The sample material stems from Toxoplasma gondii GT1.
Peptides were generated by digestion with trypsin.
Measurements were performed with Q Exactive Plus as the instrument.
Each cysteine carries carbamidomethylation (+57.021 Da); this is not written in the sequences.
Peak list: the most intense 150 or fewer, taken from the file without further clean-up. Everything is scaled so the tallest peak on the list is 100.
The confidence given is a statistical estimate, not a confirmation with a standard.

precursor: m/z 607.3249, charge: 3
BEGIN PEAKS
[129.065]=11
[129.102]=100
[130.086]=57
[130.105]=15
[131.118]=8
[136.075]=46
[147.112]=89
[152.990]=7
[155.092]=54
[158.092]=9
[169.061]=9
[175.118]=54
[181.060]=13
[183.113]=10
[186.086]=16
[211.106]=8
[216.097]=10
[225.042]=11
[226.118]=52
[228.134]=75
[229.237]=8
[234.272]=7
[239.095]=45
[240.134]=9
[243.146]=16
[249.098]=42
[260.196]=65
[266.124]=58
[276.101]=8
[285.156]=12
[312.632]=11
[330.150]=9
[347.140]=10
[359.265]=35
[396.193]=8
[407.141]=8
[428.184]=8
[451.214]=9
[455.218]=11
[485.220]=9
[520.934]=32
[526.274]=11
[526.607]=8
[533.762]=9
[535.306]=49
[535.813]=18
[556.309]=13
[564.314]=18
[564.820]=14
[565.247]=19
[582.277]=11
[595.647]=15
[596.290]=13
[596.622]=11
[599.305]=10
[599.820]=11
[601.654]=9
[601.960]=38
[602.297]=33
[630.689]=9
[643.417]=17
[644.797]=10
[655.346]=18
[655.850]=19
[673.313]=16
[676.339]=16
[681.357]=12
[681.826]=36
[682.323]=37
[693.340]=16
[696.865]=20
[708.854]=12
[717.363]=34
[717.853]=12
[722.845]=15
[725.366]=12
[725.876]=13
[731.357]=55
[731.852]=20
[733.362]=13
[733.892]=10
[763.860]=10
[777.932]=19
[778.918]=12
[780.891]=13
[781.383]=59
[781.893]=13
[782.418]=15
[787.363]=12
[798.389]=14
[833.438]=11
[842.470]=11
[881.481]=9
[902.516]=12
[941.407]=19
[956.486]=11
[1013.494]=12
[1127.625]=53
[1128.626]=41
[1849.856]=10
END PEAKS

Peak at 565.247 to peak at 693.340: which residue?
The gap is 128.093, which matches lysine (K), residue mass 128.095.

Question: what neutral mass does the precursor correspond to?
Subtract 1.00728 from the m/z and multiply the result by 3: 1818.953 Da.

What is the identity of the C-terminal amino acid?
The residue is lysine (K).

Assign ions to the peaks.
129.10  y1-H2O
130.09  y1-NH3
130.11  y1-H2O isotope
147.11  y1
249.10  b2-NH3
260.20  y2
266.12  b2
285.16  int(QGV)
359.27  y3
451.21  b8-NH3++
485.22  int(PQMQ)
564.31  y10++
564.82  y10++ isotope
565.25  b5
601.65  precursor-NH3+++
643.42  y6
644.80  b11-NH3++
673.31  b12-NH3++
681.83  b12++
682.32  b12++ isotope
693.34  b6
722.85  b13-NH3++
731.36  b13++
777.93  y14++
780.89  b14++
833.44  y15-NH3++
902.52  y8
1127.63  y10
1128.63  y10 isotope

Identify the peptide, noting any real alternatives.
{"HQGQNKPQMQQGVVIK": "very high, 99%"}

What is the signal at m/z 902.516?
The peak at m/z 902.516 is the ion y8, which here means the last 8 residues (MQQGVVIK), charge 1+.

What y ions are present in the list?
y1, y2, y3, y6, y8, y10 and y14.

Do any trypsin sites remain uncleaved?
No site was missed.

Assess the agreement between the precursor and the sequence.
From the calculated m/z, 607.3247, an error of +0.3 ppm follows.